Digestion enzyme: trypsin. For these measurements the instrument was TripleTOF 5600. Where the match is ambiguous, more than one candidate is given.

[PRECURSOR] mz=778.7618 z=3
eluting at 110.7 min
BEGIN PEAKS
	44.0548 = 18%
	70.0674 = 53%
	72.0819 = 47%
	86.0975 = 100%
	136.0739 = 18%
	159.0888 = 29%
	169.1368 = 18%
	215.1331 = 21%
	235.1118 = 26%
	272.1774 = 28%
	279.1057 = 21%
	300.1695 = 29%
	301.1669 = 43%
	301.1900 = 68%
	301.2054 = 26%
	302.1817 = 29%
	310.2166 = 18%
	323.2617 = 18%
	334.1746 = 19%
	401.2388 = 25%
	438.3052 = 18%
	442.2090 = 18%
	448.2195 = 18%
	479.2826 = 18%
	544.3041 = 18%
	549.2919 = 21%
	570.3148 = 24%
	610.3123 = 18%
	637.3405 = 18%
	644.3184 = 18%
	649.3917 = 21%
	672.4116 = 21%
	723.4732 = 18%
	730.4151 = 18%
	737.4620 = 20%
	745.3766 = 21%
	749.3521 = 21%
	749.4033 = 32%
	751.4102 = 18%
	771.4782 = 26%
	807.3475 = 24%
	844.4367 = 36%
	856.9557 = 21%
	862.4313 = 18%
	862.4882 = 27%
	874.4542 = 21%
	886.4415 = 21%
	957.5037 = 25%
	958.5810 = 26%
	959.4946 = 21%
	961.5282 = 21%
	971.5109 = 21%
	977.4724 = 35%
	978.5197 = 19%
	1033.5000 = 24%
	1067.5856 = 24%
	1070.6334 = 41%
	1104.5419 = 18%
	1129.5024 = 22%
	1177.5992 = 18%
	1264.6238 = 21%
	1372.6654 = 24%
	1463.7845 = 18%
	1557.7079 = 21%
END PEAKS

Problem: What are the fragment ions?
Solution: 301.1900 = y3+ +PGK, 644.3184 = y6+ +DEV, 977.4724 = y9+ +GIY, 1177.5992 = y11+ +SI, 1264.6238 = y12+ +S, 235.1118 = b2+ +YA, 334.1746 = b3+ +V, 672.4116 = b6+ +KPL, 771.4782 = b7+ +V, 479.2826 = b8++ +W, 1070.6334 = b9+ +I, 959.4946 = y9-H2O+, 570.3148 = b10-H2O++, 310.2166 = int(PLV), 401.2388 = int(ISSI), 438.3052 = int(VKPL), 70.0674 = immonium P, 72.0819 = immonium V, 86.0975 = immonium L/I, 136.0739 = immonium Y, 159.0888 = immonium W

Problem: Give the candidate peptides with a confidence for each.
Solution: YAVKPLVWISSIGIYDEVPGK
Match probability: 99%

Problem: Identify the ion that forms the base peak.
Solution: At m/z 86.0975: immonium L/I, corresponding to the immonium ion of leucine or isoleucine.

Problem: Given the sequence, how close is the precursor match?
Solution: Computed m/z 778.7630, giving -1.5 ppm error.

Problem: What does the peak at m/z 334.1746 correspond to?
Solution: The peak at m/z 334.1746 is b3+: the first 3 residues (YAV), charge 1+.

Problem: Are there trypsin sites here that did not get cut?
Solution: No.